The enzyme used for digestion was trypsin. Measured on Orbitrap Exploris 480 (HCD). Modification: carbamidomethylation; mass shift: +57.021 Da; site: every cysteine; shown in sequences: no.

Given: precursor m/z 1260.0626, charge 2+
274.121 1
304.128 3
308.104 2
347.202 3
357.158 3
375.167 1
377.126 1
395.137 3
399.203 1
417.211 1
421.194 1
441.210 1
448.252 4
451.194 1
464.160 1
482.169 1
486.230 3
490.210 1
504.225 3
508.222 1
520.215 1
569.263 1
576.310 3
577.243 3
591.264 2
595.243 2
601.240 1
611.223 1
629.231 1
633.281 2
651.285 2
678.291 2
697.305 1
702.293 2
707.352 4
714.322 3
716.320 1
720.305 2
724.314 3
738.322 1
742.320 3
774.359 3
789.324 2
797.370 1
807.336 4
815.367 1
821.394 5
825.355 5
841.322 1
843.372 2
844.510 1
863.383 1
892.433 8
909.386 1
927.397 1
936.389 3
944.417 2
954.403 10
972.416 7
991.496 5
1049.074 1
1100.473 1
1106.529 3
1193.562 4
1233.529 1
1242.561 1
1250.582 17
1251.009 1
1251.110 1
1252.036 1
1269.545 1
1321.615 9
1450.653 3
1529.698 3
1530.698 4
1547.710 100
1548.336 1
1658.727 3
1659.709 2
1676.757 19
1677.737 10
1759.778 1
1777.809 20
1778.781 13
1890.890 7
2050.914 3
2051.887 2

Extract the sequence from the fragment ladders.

The precursor has m/z 1260.0626 and charge 2+, which gives a neutral mass of 2518.111 Da.

Here is the y series, read from the C-terminus and starting from water plus a proton (19.018):
y(n) 347.202: +328.184 = an unread stretch
y(n) 448.252: +101.050 = T
y(n) 576.310: +128.058 = Q
y(n) 707.352: +131.042 = M
y(n) 821.394: +114.042 = N
y(n) 892.433: +71.039 = A
y(n) 991.496: +99.063 = V
y(n) 1106.529: +115.033 = D
y(n) 1193.562: +87.033 = S
y(n) 1250.582: +57.020 = G
y(n) 1321.615: +71.033 = A
y(n) 1450.653: +129.038 = E
y(n) 1547.710: +97.057 = P
y(n) 1676.757: +129.047 = E
y(n) 1777.809: +101.052 = T
y(n) 1890.890: +113.081 = L/I
y(n) 2050.914: +160.024 = C(+57.02)
From the final y ion to the full peptide (MH+): 468.20 = an unread stretch

The b ladder begins at 1.007 (a proton) and is read from the N-terminus:
b(n) 629.231: +628.224 = an unread stretch
b(n) 742.320: +113.089 = L/I
b(n) 843.372: +101.052 = T
b(n) 972.416: +129.044 = E
b(n) 1269.545: +297.129 = an unread stretch

These steps get as far as [gap 468.20]CLTEPEAGSDVANMQT[gap 328.184], leaving the gaps open. L = Leu or Ile.

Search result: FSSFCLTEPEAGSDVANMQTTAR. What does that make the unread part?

- FSSF: calculated 468.201, observed 468.20
- TAR: calculated 328.186, observed 328.184
Calculated mass 2518.110 Da; observed 2518.111 Da.

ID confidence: almost certain
Interpreted peaks: 347.202 y3, 448.252 y4, 576.310 y5, 707.352 y6, 821.394 y7, 892.433 y8, 991.496 y9, 1106.529 y10, 1193.562 y11, 1250.582 y12, 1321.615 y13, 1450.653 y14, 1547.710 y15, 774.359 y15²⁺, 1676.757 y16, 1777.809 y17, 1890.890 y18, 2050.914 y19, 629.231 b5, 742.320 b6, 843.372 b7, 972.416 b8, 1269.545 b11, 1529.698 y15-H2O, 1530.698 y15-NH3, 1658.727 y16-H2O, 1659.709 y16-NH3, 1759.778 y17-H2O, 304.128 b3-H2O, 451.194 b4-H2O, 611.223 b5-H2O, 724.314 b6-H2O, 825.355 b7-H2O, 954.403 b8-H2O, 601.240 a5, 944.417 a8, 274.121 CL internal, 308.104 FC internal, 357.158 CLT-H2O internal, 375.167 CLT internal, 377.126 SFC-H2O internal, 395.137 SFC internal, 421.194 FCL internal, 482.169 SSFC internal, 508.222 SFCL internal